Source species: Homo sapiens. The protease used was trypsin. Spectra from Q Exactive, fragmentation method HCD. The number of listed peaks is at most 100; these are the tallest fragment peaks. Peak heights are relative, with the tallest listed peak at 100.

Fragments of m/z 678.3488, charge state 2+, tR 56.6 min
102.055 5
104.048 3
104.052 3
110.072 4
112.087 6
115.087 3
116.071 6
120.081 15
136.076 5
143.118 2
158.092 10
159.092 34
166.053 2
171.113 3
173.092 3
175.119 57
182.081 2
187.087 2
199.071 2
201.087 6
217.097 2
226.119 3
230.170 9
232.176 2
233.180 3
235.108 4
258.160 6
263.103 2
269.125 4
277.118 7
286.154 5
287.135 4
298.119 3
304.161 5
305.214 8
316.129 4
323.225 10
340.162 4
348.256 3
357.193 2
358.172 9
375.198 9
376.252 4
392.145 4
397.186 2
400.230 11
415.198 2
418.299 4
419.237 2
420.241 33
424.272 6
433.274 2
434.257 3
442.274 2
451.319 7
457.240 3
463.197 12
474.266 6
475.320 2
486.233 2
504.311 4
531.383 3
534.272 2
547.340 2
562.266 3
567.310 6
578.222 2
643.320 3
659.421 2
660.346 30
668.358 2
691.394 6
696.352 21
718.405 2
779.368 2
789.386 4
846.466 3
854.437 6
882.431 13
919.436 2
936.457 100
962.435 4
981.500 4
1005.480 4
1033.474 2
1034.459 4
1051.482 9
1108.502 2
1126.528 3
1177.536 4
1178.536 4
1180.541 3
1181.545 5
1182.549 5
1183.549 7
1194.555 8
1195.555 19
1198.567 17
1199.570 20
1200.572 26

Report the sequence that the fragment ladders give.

Neutral precursor mass: 1354.683 Da, from m/z 678.3488 at charge 2+.

y-ion series, C-terminus onward, starting at 19.018 (water plus a proton):
y1 175.119: +156.101 = R
y2 304.161: +129.042 = E
y3 375.198: +71.037 = A
y4 474.266: +99.068 = V
y5 660.346: +186.080 = W
y6 789.386: +129.040 = E
y7 936.457: +147.071 = F
From the final y ion to the whole peptide (MH+): 419.23 = perhaps D, after taking off the terminal +304.21

b ions, from the N-terminus, starting at a proton (1.007):
b1 420.241: +419.234 = perhaps D, after taking off the terminal +304.21
b2 567.310: +147.069 = F
b3 696.352: +129.042 = E
b4 882.431: +186.079 = W
b5 981.500: +99.069 = V
MH+ - H2O - last b ion: 356.18 = residues left unassigned

From these steps alone: [gap 419.234]FEWVAER.

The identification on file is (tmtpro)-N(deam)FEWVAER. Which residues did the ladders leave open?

- (tmtpro)-N(deam): calculated 419.234, observed 419.234
The whole peptide comes to 1354.684 Da, against 1354.683 measured.

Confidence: very strong, 99%
Matched peaks: {"imm(E)": 102.055, "imm(R-17)": 112.087, "imm(F)": 120.081, "VA-28 internal": 143.118, "y1-17": 158.092, "imm(W)": 159.092, "VA internal": 171.113, "AE-28 internal": 173.092, "y1": 175.119, "AE internal": 201.087, "FE internal": 277.118, "y2-18": 286.154, "y2-17": 287.135, "EW-18 internal": 298.119, "y2": 304.161, "whole tag": 305.214, "EW internal": 316.129, "WVA internal": 357.193, "y3-17": 358.172, "y3": 375.198, "EWV-18 internal": 397.186, "EWV internal": 415.198, "b1": 420.241, "y4-17": 457.240, "FEW internal": 463.197, "y4": 474.266, "EWVA internal": 486.233, "FEWV internal": 562.266, "b2": 567.310, "y5-17": 643.320, "y5": 660.346, "a3": 668.358, "b3": 696.352, "y6": 789.386, "a4": 854.437, "b4": 882.431, "y7-17": 919.436, "y7": 936.457, "b5": 981.500}